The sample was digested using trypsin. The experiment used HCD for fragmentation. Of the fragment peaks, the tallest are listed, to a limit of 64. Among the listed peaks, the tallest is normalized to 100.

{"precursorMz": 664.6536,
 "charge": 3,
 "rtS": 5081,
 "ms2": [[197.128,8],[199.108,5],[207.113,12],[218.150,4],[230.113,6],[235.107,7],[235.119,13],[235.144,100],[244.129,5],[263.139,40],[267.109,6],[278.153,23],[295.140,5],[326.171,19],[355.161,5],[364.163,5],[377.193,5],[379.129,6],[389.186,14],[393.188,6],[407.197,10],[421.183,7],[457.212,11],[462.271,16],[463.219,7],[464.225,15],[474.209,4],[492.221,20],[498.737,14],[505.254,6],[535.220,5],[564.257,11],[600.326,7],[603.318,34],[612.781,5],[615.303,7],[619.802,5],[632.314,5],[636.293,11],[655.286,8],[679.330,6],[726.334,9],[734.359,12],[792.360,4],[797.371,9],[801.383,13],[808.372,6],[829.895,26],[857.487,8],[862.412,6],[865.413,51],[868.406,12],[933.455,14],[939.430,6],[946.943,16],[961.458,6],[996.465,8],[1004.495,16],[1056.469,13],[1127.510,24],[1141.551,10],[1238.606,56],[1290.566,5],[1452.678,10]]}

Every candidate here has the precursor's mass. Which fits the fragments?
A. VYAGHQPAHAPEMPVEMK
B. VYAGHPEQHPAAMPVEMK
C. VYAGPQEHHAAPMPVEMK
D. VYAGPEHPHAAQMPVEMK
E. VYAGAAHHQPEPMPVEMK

Candidate D. Per candidate, the matched b and y ions number 11 for A, 11 for B, 9 for C, 15 for D and 9 for E.

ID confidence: 0.99
Matched peaks: 278.153 [y_2]; 407.197 [y_3]; 603.318 [y_5]; 734.359 [y_6]; 862.412 [y_7]; 933.455 [y_8]; 1004.495 [y_9]; 1141.551 [y_10]; 1238.606 [y_11]; 619.802 [y_11^2+]; 801.383 [y_14^2+]; 829.895 [y_15^2+]; 865.413 [y_16^2+]; 946.943 [y_17^2+]; 263.139 [b_2]; 389.186 [y_3-H2O]; 679.330 [y_12-H2O^2+]; 235.144 [a_2]; 197.128 [int(PV)]; 207.113 [int(YA-CO)]; 235.107 [int(YA)]; 235.119 [int(HP)]; 267.109 [int(EH)]; 326.171 [int(PVE)]; 355.161 [int(AGPE)]; 364.163 [int(PEH)]; 377.193 [int(PHAA)]; 421.183 [int(GPEH)]; 457.212 [int(MPVE)]; 505.254 [int(PHAAQ)]; 636.293 [int(PHAAQM)]